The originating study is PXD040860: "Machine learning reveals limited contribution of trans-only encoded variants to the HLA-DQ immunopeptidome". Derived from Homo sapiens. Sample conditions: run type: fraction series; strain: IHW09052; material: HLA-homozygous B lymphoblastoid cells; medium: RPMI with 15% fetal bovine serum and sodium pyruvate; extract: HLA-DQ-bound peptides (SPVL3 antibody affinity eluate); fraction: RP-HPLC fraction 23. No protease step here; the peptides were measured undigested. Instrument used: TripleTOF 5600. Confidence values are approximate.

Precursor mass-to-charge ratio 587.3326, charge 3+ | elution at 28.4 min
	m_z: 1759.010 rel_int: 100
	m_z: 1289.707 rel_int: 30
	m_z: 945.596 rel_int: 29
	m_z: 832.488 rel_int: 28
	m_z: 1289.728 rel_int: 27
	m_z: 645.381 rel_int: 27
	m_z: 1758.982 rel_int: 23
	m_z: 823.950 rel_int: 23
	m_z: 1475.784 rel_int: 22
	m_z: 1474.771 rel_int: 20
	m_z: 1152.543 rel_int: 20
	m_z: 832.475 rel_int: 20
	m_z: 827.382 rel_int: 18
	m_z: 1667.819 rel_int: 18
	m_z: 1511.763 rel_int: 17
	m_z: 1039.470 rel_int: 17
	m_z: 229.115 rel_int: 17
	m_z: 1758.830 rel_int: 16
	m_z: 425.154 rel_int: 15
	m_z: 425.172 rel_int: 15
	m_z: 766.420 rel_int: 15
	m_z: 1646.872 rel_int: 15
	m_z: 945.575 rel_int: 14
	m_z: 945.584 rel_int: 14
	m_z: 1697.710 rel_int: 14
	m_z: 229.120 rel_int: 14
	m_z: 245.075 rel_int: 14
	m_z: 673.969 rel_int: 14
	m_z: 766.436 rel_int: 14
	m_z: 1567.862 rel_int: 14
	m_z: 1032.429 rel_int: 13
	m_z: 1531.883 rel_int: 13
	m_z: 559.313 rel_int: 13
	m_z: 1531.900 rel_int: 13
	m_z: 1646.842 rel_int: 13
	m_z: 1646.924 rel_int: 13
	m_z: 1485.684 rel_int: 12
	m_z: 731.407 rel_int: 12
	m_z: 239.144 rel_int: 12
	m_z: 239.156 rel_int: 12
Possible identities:
1. IDEISGSIITSKILDR (0.90)
Monoisotopic mass: 1758.9727 Da
Precursor mass error: +1.8 ppm
Backbone bonds with an ion: 5 of 15
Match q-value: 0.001
Protein: Desmocollin-3 (DSC3, Q14574)
Observed mass: 1758.976 Da
Order not fixed by the main ion series: E3-I4, S5-I8, T10-R16
Fragment ions:
	m_z: 1759.010 rel_int: 100 ion: unknown
	m_z: 1289.707 rel_int: 30 ion: unknown
	m_z: 945.596 rel_int: 29 ion: unknown
	m_z: 832.488 rel_int: 28 ion: y7
	m_z: 1289.728 rel_int: 27 ion: y12
	m_z: 645.381 rel_int: 27 ion: y12++
	m_z: 1758.982 rel_int: 23 ion: unknown
	m_z: 823.950 rel_int: 23 ion: y15++
	m_z: 1475.784 rel_int: 22 ion: unknown
	m_z: 1474.771 rel_int: 20 ion: unknown
	m_z: 1152.543 rel_int: 20 ion: unknown
	m_z: 832.475 rel_int: 20 ion: unknown
	m_z: 827.382 rel_int: 18 ion: unknown
	m_z: 1667.819 rel_int: 18 ion: unknown
	m_z: 1511.763 rel_int: 17 ion: unknown
	m_z: 1039.470 rel_int: 17 ion: unknown
	m_z: 229.115 rel_int: 17 ion: unknown
	m_z: 1758.830 rel_int: 16 ion: unknown
	m_z: 425.154 rel_int: 15 ion: unknown
	m_z: 425.172 rel_int: 15 ion: unknown
	m_z: 766.420 rel_int: 15 ion: unknown
	m_z: 1646.872 rel_int: 15 ion: y15
	m_z: 945.575 rel_int: 14 ion: y8
	m_z: 945.584 rel_int: 14 ion: unknown
	m_z: 1697.710 rel_int: 14 ion: unknown
	m_z: 229.120 rel_int: 14 ion: b2
	m_z: 245.075 rel_int: 14 ion: unknown
	m_z: 673.969 rel_int: 14 ion: unknown
	m_z: 766.436 rel_int: 14 ion: y14++
	m_z: 1567.862 rel_int: 14 ion: b15-H2O
	m_z: 1032.429 rel_int: 13 ion: unknown
	m_z: 1531.883 rel_int: 13 ion: y14
	m_z: 559.313 rel_int: 13 ion: unknown
	m_z: 1531.900 rel_int: 13 ion: unknown
	m_z: 1646.842 rel_int: 13 ion: unknown
	m_z: 1646.924 rel_int: 13 ion: unknown
	m_z: 1485.684 rel_int: 12 ion: unknown
	m_z: 731.407 rel_int: 12 ion: unknown
	m_z: 239.144 rel_int: 12 ion: unknown
	m_z: 239.156 rel_int: 12 ion: unknown